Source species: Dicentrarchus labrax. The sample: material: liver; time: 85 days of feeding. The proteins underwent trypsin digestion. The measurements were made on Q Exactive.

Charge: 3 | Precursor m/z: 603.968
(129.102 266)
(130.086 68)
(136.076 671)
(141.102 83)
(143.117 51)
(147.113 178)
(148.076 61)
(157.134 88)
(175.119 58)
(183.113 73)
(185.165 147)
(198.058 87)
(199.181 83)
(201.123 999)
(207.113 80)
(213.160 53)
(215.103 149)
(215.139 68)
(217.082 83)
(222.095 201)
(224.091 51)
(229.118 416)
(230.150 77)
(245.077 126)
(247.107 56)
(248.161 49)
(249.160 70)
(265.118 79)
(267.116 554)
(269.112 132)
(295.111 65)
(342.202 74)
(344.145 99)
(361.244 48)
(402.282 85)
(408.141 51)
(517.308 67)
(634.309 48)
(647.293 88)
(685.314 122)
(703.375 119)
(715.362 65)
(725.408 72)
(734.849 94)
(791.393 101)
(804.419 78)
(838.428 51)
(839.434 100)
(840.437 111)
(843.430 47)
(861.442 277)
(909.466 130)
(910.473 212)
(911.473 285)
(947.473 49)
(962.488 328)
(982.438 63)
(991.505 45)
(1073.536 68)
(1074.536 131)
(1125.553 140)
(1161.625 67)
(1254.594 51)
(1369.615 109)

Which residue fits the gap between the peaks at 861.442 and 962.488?
Measured gap 101.046 versus residue mass 101.048: a match to threonine (T).

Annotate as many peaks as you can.
147.113 y1 +K | 402.282 y3 +RV | 517.308 y4 +D | 703.375 y6 +GE | 804.419 y7 +T | 861.442 y8 +G | 962.488 y9 +T | 1125.553 y10 +Y | 1254.594 y11 +E | 1369.615 y12 +D | 685.314 y12^2 | 734.849 y13^2 +V | 791.393 y14^2 +I | 229.118 b2 +DL | 342.202 b3 +I | 129.102 y1-H2O | 130.086 y1-NH3 | 843.430 y8-H2O | 201.123 a2 | 185.165 int IV-CO | 213.160 int IV | 215.103 int VD | 217.082 int DE-CO | 245.077 int DE | 247.107 int YT-H2O | 265.118 int YT | 344.145 int VDE | 408.141 int DEY | 136.076 imm(Y)

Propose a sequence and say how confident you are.
DLIVDEYTGTGEDRVK (99%)

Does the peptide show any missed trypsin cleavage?
It contains 1, located after R14.